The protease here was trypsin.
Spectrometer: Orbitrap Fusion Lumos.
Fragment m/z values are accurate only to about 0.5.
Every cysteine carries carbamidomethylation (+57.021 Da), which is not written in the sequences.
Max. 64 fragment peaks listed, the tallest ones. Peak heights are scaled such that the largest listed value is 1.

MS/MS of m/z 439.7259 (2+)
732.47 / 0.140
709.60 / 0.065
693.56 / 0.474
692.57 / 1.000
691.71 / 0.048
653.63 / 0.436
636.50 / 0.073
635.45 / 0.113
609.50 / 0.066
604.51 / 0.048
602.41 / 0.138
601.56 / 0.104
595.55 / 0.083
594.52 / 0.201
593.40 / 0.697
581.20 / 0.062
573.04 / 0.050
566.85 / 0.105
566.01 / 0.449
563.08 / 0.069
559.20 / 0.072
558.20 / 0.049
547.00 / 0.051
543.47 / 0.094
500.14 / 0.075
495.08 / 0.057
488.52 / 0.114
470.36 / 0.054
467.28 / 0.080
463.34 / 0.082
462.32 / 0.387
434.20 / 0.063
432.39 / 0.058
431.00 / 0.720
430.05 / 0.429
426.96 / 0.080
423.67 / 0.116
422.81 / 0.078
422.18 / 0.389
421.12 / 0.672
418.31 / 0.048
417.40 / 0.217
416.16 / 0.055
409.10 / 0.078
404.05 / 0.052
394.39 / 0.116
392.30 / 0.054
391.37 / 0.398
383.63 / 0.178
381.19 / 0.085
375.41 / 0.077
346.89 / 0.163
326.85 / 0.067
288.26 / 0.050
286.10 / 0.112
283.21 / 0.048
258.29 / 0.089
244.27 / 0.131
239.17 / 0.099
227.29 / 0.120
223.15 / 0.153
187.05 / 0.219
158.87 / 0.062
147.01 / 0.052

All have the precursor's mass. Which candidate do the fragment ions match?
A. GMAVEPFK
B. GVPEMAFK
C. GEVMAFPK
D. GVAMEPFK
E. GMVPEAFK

Selected: C, GEVMAFPK. Matches (b and y ions) = 4 for A, 3 for B, 13 for C, 4 for D and 3 for E.

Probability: 99%
Peak labels: b2 187.05, y2-17 227.29, y2 244.27, a3 258.29, b3 286.10, y6^2 346.89, y3 391.37, y3 13C 392.30, b4 417.40, b4 13C 418.31, precursor-18^2 431.00, y4 462.32, y4 13C 463.34, b5-18 470.36, b5 488.52, y5 593.40, y5 13C 594.52, b6 635.45, y6 692.57, y6 13C 693.56, b7 732.47